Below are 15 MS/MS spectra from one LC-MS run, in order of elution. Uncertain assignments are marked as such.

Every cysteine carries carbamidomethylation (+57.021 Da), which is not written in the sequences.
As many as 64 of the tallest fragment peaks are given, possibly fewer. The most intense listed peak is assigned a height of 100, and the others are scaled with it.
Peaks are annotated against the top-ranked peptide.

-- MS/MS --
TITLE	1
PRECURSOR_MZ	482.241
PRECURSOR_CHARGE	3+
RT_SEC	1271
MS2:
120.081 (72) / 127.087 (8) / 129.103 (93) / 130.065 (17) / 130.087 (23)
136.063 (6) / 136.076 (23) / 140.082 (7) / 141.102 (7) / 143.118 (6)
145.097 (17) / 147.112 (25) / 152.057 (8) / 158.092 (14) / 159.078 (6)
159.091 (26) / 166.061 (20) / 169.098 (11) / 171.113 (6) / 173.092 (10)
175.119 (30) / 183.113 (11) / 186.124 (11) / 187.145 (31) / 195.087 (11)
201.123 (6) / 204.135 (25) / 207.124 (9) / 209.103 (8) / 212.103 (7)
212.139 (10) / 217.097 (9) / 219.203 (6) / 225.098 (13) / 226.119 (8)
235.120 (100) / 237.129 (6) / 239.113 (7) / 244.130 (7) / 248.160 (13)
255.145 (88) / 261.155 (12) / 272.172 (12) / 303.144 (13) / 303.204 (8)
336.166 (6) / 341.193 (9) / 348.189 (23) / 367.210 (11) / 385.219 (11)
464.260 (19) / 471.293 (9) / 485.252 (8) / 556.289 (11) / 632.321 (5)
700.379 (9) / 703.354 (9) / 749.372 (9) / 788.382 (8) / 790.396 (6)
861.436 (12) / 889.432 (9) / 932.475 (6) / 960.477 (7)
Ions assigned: y1+ at 147.112, y2+ at 261.155, y3+ at 348.189, y4+ at 485.252, y5+ at 556.289, b2+ at 173.092, b6+ at 703.354, b7+ at 889.432, b8+ at 960.477, y1-H2O+ at 129.103, y1-NH3+ at 130.087, y2-NH3+ at 244.130, a2+ at 145.097, a7+ at 861.436, a8+ at 932.475, imm Y at 136.076, imm W at 159.091
Proposed sequence: ATYRPNWAHSNK [99%]
Bond coverage: 7 of 11 | Protein: Ubiquinol oxidase subunit 2 (cyoA, B4EU46)

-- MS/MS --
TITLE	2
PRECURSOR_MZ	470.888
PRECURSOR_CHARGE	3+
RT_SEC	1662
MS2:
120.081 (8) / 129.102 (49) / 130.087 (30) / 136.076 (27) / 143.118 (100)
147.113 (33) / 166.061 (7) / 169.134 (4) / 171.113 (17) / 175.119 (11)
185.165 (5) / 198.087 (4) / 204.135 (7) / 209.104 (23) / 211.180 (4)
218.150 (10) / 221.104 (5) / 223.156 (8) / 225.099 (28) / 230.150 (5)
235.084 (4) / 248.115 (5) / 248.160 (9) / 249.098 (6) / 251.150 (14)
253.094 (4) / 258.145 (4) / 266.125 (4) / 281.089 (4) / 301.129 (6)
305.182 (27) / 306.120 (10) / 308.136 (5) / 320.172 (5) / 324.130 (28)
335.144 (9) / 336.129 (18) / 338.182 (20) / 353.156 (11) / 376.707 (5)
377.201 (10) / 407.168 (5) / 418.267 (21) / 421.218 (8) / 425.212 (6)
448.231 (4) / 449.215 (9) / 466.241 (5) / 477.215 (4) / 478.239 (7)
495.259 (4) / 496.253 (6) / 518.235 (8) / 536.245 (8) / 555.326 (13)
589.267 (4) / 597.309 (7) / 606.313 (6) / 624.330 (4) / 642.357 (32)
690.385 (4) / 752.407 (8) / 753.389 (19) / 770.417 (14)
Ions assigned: y1+ at 147.113, y2+ at 248.160, b2+ at 266.125, b3+ at 353.156, y1-H2O+ at 129.102, y1-NH3+ at 130.087, y2-H2O+ at 230.150, b2-NH3+ at 249.098, b3-H2O+ at 335.144, b3-NH3+ at 336.129, b4-NH3+ at 407.168, imm Y at 136.076
Proposed sequence: QHSAAYM(ox)NMLTK [60%]; or QHSAAYMNM(ox)LTK [30%]
The peaks do not settle the modification site.
Protein: Inositol-1-monophosphatase (suhB, B4EZV1)

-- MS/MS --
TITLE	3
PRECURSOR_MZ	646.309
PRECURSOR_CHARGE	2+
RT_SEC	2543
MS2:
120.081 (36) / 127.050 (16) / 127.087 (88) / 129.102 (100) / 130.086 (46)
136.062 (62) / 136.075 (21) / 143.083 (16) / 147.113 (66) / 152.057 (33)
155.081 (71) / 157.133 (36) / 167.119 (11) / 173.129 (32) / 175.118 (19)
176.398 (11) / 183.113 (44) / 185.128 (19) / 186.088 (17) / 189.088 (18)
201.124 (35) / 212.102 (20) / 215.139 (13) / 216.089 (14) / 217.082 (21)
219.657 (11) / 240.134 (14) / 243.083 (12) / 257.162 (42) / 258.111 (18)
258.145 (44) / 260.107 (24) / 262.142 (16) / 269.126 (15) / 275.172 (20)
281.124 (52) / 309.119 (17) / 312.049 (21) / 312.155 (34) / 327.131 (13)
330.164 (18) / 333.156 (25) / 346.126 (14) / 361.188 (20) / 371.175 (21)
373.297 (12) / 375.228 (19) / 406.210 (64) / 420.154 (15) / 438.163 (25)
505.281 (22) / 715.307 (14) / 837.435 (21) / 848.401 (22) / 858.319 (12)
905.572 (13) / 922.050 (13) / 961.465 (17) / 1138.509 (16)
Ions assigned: y1+ at 147.113, y2+ at 275.172, y3+ at 406.210, y4+ at 505.281, y7+ at 837.435, b2+ at 155.081, b3+ at 212.102, y1-H2O+ at 129.102, y1-NH3+ at 130.086, y2-H2O+ at 257.162, y2-NH3+ at 258.145, b4-NH3+ at 309.119, b5-NH3+ at 438.163, a2+ at 127.087, int PGN at 269.126, int ANF at 333.156, int NFV at 361.188, imm F at 120.081
Proposed sequence: GPGNEANFVMQK [99%]
Bond coverage: 7 of 11

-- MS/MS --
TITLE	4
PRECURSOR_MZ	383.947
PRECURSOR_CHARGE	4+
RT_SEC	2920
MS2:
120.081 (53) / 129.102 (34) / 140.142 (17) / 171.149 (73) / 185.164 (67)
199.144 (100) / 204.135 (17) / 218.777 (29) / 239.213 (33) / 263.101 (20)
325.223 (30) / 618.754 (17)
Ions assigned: y2+ at 204.135, b3+ at 325.223, y1-H2O+ at 129.102, imm F at 120.081
Proposed sequence: KPVIGCFGHFDAGK [60%]; or another sequence or form [40%]

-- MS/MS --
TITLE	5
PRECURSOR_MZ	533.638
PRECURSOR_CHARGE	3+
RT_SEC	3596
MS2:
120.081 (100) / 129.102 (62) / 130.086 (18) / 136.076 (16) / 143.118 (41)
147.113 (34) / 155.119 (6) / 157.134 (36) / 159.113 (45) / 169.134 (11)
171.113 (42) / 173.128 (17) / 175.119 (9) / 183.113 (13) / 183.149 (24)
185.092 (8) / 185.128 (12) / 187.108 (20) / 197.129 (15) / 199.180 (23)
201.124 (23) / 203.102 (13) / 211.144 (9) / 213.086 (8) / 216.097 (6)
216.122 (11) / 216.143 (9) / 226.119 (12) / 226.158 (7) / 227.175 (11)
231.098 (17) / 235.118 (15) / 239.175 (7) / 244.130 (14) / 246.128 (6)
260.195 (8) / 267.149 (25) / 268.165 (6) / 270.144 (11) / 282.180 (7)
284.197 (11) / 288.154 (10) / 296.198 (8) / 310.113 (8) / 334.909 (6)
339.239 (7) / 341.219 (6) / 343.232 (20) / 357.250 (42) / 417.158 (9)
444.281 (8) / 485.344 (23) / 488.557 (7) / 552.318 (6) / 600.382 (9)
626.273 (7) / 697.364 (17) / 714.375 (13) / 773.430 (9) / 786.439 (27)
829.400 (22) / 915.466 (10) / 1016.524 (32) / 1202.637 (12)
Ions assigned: y1+ at 147.113, y2+ at 260.195, y3+ at 357.250, y4+ at 485.344, y5+ at 600.382, y7+ at 786.439, y8+ at 915.466, y9+ at 1016.524, y11+ at 1202.637, b2+ at 171.113, b3+ at 284.197, y1-H2O+ at 129.102, y1-NH3+ at 130.086, y3-H2O+ at 339.239, a2+ at 143.118, int SVT-H2O at 270.144, int SVT at 288.154
Proposed sequence: VAILSVTEGEDKPLK [99%]
Bond coverage: 11 of 14 | Protein: Hydrogenase maturation factor HypB (hypB, B4F2X3)

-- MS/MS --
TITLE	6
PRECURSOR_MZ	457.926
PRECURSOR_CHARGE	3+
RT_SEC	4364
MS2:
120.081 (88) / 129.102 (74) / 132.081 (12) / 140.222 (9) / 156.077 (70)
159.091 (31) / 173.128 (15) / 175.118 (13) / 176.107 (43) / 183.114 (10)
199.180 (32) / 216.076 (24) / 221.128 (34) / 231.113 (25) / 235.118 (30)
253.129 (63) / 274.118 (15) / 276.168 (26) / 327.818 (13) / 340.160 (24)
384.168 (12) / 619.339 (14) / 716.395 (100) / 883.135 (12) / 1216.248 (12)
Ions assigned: y1+ at 175.118, y2+ at 276.168, y5+ at 619.339, y6+ at 716.395, a2+ at 199.180, imm W at 159.091
Proposed sequence: LLDWKPTIETR [45%]; or ILDWKPTIETR [45%]
The sequence fits with Ile and with Leu.

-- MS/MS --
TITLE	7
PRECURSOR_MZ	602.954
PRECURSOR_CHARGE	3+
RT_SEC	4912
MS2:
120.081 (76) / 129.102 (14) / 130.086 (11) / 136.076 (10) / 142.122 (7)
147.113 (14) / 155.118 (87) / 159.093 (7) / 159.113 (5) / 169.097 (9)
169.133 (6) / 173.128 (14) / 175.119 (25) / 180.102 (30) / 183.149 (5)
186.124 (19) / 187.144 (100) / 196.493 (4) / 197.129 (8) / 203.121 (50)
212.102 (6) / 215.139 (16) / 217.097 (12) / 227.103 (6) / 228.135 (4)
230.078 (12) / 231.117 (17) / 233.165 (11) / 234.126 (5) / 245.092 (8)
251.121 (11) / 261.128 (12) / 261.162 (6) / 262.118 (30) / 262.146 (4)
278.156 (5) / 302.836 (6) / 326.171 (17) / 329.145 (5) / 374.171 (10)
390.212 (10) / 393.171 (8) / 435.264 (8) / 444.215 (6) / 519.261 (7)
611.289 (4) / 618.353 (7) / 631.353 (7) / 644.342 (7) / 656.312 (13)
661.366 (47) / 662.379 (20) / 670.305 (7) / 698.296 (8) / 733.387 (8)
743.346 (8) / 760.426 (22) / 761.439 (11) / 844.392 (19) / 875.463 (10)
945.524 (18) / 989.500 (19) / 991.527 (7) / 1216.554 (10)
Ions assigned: y1+ at 147.113, y3+ at 390.212, y4+ at 519.261, y5+ at 656.312, y6+ at 743.346, y7+ at 844.392, y11+ at 1216.554, b2+ at 231.117, y1-H2O+ at 129.102, y1-NH3+ at 130.086, a2+ at 203.121, imm F at 120.081, imm W at 159.093
Proposed sequence: VMFNVGDTVTSHEGWK [99%]
Bond coverage: 8 of 15 | Protein: RNA polymerase-associated protein RapA (rapA, B4F2H6)

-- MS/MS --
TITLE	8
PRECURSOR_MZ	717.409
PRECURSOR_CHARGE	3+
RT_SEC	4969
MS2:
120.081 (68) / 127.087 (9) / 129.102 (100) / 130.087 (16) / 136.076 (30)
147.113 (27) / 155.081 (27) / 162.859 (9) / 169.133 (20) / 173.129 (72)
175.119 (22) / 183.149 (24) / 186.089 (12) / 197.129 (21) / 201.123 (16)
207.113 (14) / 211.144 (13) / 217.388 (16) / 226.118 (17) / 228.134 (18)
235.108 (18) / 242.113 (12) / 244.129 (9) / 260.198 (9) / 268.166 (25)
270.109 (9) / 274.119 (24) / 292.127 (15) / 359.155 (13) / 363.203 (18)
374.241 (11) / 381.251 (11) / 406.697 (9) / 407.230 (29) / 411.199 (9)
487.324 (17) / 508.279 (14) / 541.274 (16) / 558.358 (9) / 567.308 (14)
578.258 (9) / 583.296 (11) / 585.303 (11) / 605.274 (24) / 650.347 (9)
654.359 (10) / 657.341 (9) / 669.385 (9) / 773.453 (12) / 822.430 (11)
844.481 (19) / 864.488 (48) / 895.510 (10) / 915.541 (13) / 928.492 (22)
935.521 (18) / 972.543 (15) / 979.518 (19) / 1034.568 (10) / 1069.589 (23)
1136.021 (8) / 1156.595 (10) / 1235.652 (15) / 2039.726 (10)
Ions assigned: y1+ at 147.113, y2+ at 260.198, y3+ at 374.241, y4+ at 487.324, y5+ at 558.358, y7+ at 773.453, y8+ at 844.481, y9+ at 915.541, y10+ at 972.543, y11+ at 1069.589, b9+ at 895.510, y1-H2O+ at 129.102, y1-NH3+ at 130.087, b2-NH3+ at 211.144
Proposed sequence: VKPVALGETVSPGAANTALNIK [99%]
Bond coverage: 11 of 21 | Protein: Fimbrial subunit (PMI1065, B4EVQ0)

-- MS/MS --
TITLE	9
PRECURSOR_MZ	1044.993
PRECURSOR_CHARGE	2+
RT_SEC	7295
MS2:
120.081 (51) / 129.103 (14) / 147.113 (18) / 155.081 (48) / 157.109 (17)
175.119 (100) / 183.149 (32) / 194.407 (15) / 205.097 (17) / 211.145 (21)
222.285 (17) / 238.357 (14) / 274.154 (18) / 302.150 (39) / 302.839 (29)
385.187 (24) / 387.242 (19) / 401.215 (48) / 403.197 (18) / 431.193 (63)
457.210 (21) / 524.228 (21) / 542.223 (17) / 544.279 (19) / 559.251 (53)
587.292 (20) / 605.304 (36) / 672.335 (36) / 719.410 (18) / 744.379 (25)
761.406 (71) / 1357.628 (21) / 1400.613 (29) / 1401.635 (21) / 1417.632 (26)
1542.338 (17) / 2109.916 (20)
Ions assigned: y1+ at 175.119, y3+ at 401.215, y6+ at 761.406, b2+ at 211.145, b5+ at 544.279, b6+ at 672.335, y1-H2O+ at 157.109, y6-NH3+ at 744.379, y9-NH3++ at 559.251, y11-NH3+ at 1400.613, a2+ at 183.149, int PG at 155.081, int GF at 205.097, int PGF at 302.150, int PGFE at 431.193, int PWEE at 542.223, imm F at 120.081
Proposed sequence: IPGFEQPWEEDFGRPER [90%]
Bond coverage: 6 of 16 | Protein: Phosphoribosylformylglycinamidine synthase (purL, B4EZW3)

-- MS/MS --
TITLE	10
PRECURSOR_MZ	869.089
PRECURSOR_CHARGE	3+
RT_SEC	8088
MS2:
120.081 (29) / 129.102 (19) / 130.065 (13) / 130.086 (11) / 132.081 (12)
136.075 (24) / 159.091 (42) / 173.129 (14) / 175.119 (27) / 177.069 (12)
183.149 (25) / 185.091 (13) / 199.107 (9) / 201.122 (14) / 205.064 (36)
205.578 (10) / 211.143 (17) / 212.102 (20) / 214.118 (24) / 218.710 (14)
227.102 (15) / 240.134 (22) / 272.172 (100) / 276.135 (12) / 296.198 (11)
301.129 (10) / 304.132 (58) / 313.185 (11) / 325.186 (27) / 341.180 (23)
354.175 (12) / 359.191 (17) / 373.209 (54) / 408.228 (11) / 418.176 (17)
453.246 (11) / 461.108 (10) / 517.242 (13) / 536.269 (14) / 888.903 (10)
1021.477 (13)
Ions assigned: y3+ at 373.209, y4+ at 536.269, b2+ at 205.064, b3+ at 304.132, b4+ at 418.176, b5+ at 517.242, y1-H2O+ at 129.102, y1-NH3+ at 130.086, b3-CH4SO+ at 240.134, b4-CH4SO+ at 354.175, b5-CH4SO+ at 453.246, a2+ at 177.069, a3+ at 276.135, int VNV at 313.185, int PLN at 325.186, imm F at 120.081, imm Y at 136.075, imm W at 159.091
Proposed sequence: M(ox)GVNVWPLNTVQFSNHTQYPEK [90%]
Bond coverage: 6 of 21 | Protein: Pyridoxal kinase PdxY (pdxY, Q51892)

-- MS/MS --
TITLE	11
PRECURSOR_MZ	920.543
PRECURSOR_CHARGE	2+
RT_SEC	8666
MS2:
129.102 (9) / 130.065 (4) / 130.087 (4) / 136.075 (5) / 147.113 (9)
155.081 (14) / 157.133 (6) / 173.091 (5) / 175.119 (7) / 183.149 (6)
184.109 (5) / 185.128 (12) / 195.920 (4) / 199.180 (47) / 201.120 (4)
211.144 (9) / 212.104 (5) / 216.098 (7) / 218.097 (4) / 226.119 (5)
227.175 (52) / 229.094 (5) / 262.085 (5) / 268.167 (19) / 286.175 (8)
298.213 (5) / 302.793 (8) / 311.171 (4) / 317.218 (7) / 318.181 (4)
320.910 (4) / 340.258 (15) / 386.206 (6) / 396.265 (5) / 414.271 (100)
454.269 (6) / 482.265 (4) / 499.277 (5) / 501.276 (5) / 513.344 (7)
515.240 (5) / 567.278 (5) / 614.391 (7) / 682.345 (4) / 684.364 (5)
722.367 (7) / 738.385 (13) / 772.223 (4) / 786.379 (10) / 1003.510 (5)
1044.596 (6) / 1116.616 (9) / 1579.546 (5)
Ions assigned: y1+ at 147.113, y3+ at 317.218, y4+ at 414.271, y5+ at 513.344, y6+ at 614.391, y10+ at 1044.596, b2+ at 227.175, b3+ at 340.258, y1-H2O+ at 129.102, y1-NH3+ at 130.087, a2+ at 199.180, int PG at 155.081, int LA-CO at 157.133, int AT at 173.091, int LA at 185.128, int TN at 216.098, int PGI at 268.167, int LAT at 286.175, int ILA at 298.213, int ATNV at 386.206
Proposed sequence: IILATNVAETSLTVPGIK [90%]
Bond coverage: 8 of 17 | Protein: RNA helicase (hrpA, B4ETS2)

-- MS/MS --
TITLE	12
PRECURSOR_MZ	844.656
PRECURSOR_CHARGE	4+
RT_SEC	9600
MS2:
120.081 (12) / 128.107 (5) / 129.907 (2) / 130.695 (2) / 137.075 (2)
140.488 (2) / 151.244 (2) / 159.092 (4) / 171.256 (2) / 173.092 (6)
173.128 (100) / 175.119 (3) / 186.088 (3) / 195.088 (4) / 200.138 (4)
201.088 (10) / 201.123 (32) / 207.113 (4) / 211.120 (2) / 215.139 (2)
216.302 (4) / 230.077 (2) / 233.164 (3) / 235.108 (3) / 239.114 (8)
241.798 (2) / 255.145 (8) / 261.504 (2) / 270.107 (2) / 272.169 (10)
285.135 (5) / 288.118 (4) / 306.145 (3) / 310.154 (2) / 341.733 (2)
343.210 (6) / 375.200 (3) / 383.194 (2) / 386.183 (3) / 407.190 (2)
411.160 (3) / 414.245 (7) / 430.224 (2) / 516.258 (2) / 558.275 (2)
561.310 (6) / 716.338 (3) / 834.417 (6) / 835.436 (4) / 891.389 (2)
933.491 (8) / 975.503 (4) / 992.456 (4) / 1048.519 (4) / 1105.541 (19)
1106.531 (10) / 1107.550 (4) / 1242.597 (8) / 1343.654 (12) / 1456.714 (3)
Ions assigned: y1+ at 175.119, y2+ at 272.169, y3+ at 343.210, y4+ at 414.245, y5+ at 561.310, y7+ at 834.417, y8+ at 933.491, y9+ at 1048.519, y10+ at 1105.541, y11+ at 1242.597, y12+ at 1343.654, y13+ at 1456.714, y27+++ at 992.456, b2+ at 201.123, y2-NH3+ at 255.145, y9-NH3++ at 516.258, b4-H2O+ at 383.194, a2+ at 173.128, int AT at 173.092, int NA at 186.088, int HG at 195.088, int AE at 201.088, int SF-CO at 207.113, int TH-CO at 211.120, int IT at 215.139, int DN at 230.077, int SF at 235.108, int TH at 239.114, int AES-H2O at 270.107, int HF at 285.135, int AES at 288.118, int SFA at 306.145, int THF at 386.183, int SFAT at 407.190, int THGD at 411.160, imm F at 120.081, imm W at 159.092
Proposed sequence: SLAESFATHFTAELDNANITHGDVSWFAAPR [90%]
Bond coverage: 14 of 30 | Protein: Glycine--tRNA ligase beta subunit (glyS, B4EZ95)

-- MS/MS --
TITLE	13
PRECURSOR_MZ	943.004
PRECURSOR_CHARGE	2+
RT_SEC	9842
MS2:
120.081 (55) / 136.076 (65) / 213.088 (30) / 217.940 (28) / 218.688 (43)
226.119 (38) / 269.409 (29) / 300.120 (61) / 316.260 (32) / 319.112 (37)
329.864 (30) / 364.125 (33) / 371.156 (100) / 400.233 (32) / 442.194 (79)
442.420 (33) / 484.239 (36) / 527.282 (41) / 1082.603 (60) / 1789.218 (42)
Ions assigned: b4+ at 371.156, b5+ at 442.194, y10-CH4SO+ at 1082.603
Proposed sequence: APSDAILAPIITM(ox)IAEDK [60%]; or another sequence or form [40%]

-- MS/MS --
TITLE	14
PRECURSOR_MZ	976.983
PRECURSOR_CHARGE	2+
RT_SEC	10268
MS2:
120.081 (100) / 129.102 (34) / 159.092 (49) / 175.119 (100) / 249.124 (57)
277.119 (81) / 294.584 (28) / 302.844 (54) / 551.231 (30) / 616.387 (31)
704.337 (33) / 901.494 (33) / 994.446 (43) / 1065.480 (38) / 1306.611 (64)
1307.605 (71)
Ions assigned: y1+ at 175.119, y4+ at 551.231, y8+ at 994.446, y9+ at 1065.480, b2+ at 277.119, a2+ at 249.124, imm F at 120.081
Proposed sequence: FELSGLGALAQAMLTCDR [90%]
Bond coverage: 5 of 17 | Protein: Sulfurtransferase TusD (tusD, B4EYW2)

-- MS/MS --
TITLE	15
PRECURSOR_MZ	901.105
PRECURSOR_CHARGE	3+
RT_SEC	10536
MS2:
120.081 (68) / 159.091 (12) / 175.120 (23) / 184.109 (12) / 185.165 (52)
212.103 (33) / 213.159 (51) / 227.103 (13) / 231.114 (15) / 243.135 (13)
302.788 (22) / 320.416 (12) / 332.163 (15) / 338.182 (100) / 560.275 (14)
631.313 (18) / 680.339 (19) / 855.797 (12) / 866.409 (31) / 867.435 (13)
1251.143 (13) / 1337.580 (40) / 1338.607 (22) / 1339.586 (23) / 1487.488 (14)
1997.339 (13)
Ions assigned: y1+ at 175.120, y2+ at 338.182, y5+ at 680.339, y6+ at 866.409, y10+ at 1337.580, b2+ at 213.159, y5-NH3++ at 332.163, a2+ at 185.165, int PN-CO at 184.109, int PN at 212.103, int PE at 227.103, imm F at 120.081, imm W at 159.091
Proposed sequence: LVTPESFVATFTAPNMEWLNDYR [90%]
Bond coverage: 6 of 22 | Protein: DNA helicase (PMI2478, B4EWU5)

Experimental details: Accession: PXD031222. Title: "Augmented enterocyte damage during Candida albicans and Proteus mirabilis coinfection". Organisms in this study: Candida albicans and Proteus mirabilis HI4320. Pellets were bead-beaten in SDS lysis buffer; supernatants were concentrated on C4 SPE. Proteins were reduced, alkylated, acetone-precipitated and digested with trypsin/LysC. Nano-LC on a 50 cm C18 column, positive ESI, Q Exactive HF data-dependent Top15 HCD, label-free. Experimental condition: strain: HI4320; medium: KBM cell culture medium; treatment: none (unconditioned medium); time: 5 h. The proteins were cleaved with trypsin. The instrument in this experiment was Q Exactive HF.